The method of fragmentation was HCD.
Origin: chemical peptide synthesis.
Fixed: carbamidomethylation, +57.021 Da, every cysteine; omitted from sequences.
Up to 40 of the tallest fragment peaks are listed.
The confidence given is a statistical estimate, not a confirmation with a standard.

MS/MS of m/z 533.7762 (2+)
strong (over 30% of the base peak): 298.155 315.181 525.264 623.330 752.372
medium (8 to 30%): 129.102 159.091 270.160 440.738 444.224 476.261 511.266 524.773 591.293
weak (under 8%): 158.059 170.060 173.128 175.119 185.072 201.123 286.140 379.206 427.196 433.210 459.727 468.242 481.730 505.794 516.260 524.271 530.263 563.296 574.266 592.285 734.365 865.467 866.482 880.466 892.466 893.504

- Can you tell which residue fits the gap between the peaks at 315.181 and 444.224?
  The spacing comes out at 129.043. That corresponds to glutamate (E), residue mass 129.043.

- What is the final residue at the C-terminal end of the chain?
  R, that is, arginine.

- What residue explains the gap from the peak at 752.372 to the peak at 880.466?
  The gap comes to 128.094. The residue that fits is lysine (K), residue mass 128.095.

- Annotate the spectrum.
  y_1+	175.119
y_3+	379.206
y_4+	476.261
y_5+	623.330
y_6+	752.372
y_7+	880.466
y_7++	440.738
b_2+	315.181
b_3+	444.224
b_4+	591.293
y_6-H2O+	734.365
b_2-NH3+	298.155
b_3-NH3+	427.196
b_4-NH3+	574.266
a_4+	563.296
prec-H2O++	524.773
prec-NH3++	525.264
W immonium	159.091

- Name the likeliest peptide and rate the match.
  WKEFPFGR
Conf.: high

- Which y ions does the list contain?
  y1, y3, y4, y5, y6 and y7.

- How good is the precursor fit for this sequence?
  The calculated value is m/z 533.7771, and the resulting error is -1.6 ppm.

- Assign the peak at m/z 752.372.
  The peak at m/z 752.372 is assigned to y_6+, which represents the last 6 residues (EFPFGR), charge 1+.